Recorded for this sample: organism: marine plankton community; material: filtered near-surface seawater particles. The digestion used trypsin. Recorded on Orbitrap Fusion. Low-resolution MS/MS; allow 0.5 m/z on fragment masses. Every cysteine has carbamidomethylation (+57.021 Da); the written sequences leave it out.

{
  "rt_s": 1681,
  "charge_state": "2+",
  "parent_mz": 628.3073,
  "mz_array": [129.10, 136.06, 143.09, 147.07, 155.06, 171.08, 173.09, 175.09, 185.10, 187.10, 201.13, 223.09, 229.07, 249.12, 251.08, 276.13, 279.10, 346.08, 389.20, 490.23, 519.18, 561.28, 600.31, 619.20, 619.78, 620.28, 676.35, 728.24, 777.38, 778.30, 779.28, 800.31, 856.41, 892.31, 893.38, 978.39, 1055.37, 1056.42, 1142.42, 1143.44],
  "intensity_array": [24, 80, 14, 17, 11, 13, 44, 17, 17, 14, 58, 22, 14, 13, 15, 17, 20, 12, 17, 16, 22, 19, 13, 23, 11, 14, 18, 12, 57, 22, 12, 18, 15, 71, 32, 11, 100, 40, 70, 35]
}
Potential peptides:
#1 LSYDTDATIEK	99%
Calculated mass: 1254.5980 Da; Mass error: +1.7 ppm; Neutral mass: 1254.600 Da; Order not fixed by the main ion series: none
Fragment matches: 1055.37 (y9), 136.06 (Y immonium), 892.31 (y8), 1142.42 (y10), 201.13 (b2), 777.38 (y7), 173.09 (a2), 1056.42 (y9 isotope), 1143.44 (y10 isotope), 893.38 (y8 isotope), 129.10 (y1-H2O), 619.20 (precursor-H2O²⁺), 519.18 (y9-H2O²⁺), 778.30 (y7 isotope), 561.28 (y5), 676.35 (y6), 276.13 (y2), 389.20 (y3), 147.07 (y1), 490.23 (y4), 346.08 (b3-H2O)